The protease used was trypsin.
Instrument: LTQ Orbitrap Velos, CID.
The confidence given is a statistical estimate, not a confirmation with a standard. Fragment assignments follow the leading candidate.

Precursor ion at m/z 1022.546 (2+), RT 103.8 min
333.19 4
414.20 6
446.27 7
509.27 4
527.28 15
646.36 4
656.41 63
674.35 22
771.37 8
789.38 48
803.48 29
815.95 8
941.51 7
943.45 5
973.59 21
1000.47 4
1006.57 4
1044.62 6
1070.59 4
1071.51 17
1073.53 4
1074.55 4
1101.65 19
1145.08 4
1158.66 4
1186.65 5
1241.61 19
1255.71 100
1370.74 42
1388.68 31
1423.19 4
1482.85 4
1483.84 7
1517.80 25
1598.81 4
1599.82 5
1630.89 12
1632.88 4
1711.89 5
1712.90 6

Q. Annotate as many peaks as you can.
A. {"333.19": "y3 +SAR", "446.27": "y4 +L", "656.41": "y6 +PI", "803.48": "y7 +F", "973.59": "y9 +GL", "1044.62": "y10 +A", "1158.66": "y12 +GG", "1255.71": "y13 +P", "1370.74": "y14 +D", "1517.80": "y15 +F", "1630.89": "y16 +L", "815.95": "y16^2", "414.20": "b5", "527.28": "b6 +L", "674.35": "b7 +F", "789.38": "b8 +D", "943.45": "b10 +PG", "1000.47": "b11 +G", "1071.51": "b12 +A", "1241.61": "b14 +GL", "1388.68": "b15 +F", "1598.81": "b17 +PI", "1711.89": "b18 +L", "509.27": "b6-H2O", "771.37": "b8-H2O", "646.36": "a7", "1599.82": "b17 iso1", "1712.90": "b18 iso1"}

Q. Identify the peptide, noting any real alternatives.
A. GGEAVLFDPGGAGLFPILSAR
Conf.: 0.99

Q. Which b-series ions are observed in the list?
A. b5, b6, b7, b8, b10, b11, b12, b14, b15, b17 and b18.

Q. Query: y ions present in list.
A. y3, y4, y6, y7, y9, y10, y12, y13, y14, y15 and y16.

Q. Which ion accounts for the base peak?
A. The ion observed at m/z 1255.71 is y13. It represents the last 13 residues (PGGAGLFPILSAR), charge 1+.

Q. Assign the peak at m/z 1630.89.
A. Assignment for m/z 1630.89: y16, i.e. the last 16 residues (LFDPGGAGLFPILSAR), charge 1+.